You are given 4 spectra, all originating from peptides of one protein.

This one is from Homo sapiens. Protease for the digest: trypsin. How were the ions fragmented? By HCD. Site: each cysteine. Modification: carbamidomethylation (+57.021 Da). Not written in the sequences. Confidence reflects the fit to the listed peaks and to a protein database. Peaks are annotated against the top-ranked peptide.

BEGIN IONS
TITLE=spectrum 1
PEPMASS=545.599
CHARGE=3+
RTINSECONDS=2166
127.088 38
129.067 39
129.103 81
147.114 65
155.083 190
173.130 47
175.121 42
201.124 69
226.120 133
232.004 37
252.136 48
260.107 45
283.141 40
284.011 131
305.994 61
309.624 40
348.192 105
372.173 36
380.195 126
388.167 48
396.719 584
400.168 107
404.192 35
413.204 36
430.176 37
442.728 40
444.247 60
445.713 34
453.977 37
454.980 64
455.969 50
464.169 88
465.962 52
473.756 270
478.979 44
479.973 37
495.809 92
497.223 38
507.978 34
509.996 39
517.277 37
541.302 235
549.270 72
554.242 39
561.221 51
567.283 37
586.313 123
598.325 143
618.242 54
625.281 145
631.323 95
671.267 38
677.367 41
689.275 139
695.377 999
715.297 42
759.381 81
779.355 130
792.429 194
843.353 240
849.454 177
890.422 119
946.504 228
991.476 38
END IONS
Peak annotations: y1 = 147.114, y4 = 444.247, y5 = 541.302, y6 = 598.325, y7 = 695.377, y7^2 = 348.192, y8 = 792.429, y8^2 = 396.719, y9 = 849.454, y10 = 946.504, y10^2 = 473.756, y13^2 = 586.313, b2 = 129.067, b3 = 260.107, b5 = 464.169, b6 = 561.221, b7 = 618.242, b8 = 689.275, b10 = 843.353, y1-18 = 129.103, y7-18 = 677.367, b5-64 = 400.168, b6-64 = 497.223, b7-64 = 554.242, b8-64 = 625.281, b8-18 = 671.267, b10-64 = 779.355, internal PG-28 = 127.088, internal PG = 155.083, internal PGA = 226.120, internal PGP = 252.136, internal GAPG = 283.141, internal PGAPG = 380.195, internal PPGPPA = 517.277, internal PGPPAE = 549.270
Candidate: GAMGM[Oxidation]PGAPGPPGPPAEK (good, 95%); GAM[Oxidation]GMPGAPGPPGPPAEK (speculative, 5%)
Positional isomers that this scan does not fully resolve.

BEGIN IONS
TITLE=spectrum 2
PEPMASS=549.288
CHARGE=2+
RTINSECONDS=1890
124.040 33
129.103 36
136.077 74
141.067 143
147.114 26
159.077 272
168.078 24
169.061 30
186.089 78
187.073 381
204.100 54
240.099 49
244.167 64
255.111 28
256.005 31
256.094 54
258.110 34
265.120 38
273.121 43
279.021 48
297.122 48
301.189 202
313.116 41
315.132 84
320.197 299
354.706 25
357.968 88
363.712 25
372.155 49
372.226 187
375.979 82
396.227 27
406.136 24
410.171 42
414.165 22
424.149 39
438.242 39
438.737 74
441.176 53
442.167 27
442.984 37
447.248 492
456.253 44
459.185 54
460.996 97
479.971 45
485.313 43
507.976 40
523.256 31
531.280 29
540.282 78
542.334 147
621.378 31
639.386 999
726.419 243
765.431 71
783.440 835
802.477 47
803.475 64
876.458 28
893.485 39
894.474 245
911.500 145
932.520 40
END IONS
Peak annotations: y1 = 147.114, y2 = 244.167, y3 = 301.189, y4 = 372.226, y5 = 485.313, y6 = 542.334, y7 = 639.386, y7^2 = 320.197, y8 = 726.419, y8^2 = 363.712, y9 = 783.440, y10 = 911.500, y10^2 = 456.253, b2 = 187.073, b3 = 315.132, b4 = 372.155, b5 = 459.185, y1-18 = 129.103, y8-18^2 = 354.706, y9-18 = 765.431, y10-18 = 893.485, y10-17 = 894.474, y10-18^2 = 447.248, b2-18 = 169.061, b3-18 = 297.122, b5-18 = 441.176, a2 = 159.077, parent-18^2 = 540.282, internal QG = 186.089, internal EQ-18 = 240.099, internal QGS-18 = 255.111, internal EQ = 258.110, internal QGS = 273.121, internal PGLAG = 396.227
Candidate: GEQGSPGLAGPK (firm, 99%)

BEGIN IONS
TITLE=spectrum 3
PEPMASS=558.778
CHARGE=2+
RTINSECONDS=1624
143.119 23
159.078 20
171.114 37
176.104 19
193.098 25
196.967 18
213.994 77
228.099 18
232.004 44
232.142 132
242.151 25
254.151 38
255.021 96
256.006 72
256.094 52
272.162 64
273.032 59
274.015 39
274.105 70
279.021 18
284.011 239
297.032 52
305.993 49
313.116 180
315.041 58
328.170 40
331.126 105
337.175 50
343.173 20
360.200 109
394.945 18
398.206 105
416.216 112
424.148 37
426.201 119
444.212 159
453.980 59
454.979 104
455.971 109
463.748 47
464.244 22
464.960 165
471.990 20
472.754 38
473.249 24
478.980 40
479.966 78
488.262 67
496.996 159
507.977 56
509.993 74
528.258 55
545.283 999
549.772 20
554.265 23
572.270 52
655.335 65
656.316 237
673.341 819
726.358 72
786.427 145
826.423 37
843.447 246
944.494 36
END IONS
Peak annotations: y2 = 232.142, y3 = 360.200, y4 = 488.262, y5 = 545.283, y6 = 673.341, y6^2 = 337.175, y7 = 786.427, y8 = 843.447, y9 = 944.494, y9^2 = 472.754, b3 = 274.105, b4 = 331.126, b5 = 444.212, b6 = 572.270, y3-17 = 343.173, y5-17 = 528.258, y6-17 = 656.316, y8-17 = 826.423, y9-18^2 = 463.748, y9-17^2 = 464.244, b3-18 = 256.094, b4-18 = 313.116, b5-18 = 426.201, b6-18 = 554.265, a5 = 416.216, parent-18^2 = 549.772, internal GL-28 = 143.119, internal TG = 159.078, internal GL = 171.114, internal LQ = 242.151, internal TGL-18 = 254.151, internal TGL = 272.162
Candidate: GDTGLQGQQGR (firm, 99%)

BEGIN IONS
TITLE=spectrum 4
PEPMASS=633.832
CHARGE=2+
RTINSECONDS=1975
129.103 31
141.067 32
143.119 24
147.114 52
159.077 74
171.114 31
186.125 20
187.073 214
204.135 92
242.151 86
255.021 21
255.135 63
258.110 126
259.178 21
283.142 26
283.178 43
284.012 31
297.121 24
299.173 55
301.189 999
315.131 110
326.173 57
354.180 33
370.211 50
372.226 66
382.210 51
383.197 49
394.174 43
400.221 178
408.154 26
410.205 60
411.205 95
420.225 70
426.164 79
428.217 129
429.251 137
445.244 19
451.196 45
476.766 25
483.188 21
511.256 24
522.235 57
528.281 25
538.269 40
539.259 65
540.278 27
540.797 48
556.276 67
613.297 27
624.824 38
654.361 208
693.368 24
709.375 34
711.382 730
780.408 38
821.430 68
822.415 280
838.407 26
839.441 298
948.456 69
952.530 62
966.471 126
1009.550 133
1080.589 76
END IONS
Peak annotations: y1 = 147.114, y2 = 204.135, y3 = 301.189, y4 = 372.226, y5 = 429.251, y7 = 654.361, y8 = 711.382, y9 = 839.441, y9^2 = 420.225, y10 = 952.530, y10^2 = 476.766, y11 = 1009.550, y12 = 1080.589, y12^2 = 540.797, b2 = 187.073, b3 = 258.110, b4 = 315.131, b5 = 428.217, b6 = 556.276, b7 = 613.297, b9 = 838.407, b11 = 966.471, y1-18 = 129.103, y2-18 = 186.125, y3-18 = 283.178, y6-17 = 540.278, y9-17 = 822.415, b4-18 = 297.121, b5-18 = 410.205, b6-18 = 538.269, b11-18 = 948.456, a2 = 159.077, a5 = 400.221, a6 = 528.281, parent-18^2 = 624.824, internal GL-28 = 143.119, internal GL = 171.114, internal LQ = 242.151, internal QGP = 283.142, internal GLQ = 299.173, internal PQGA = 354.180, internal AGLQ = 370.211
Candidate: GEAGLQGPQGAPGK (firm, 99%)

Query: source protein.
Macrophage receptor MARCO (MARCO, Q9UEW3).

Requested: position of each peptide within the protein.
GAMGMPGAPGPPGPPAEK (160-177), GEAGLQGPQGAPGK (202-215), GDTGLQGQQGR (352-362), GEQGSPGLAGPK (376-387).

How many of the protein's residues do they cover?
Coverage 11% (55/520 residues).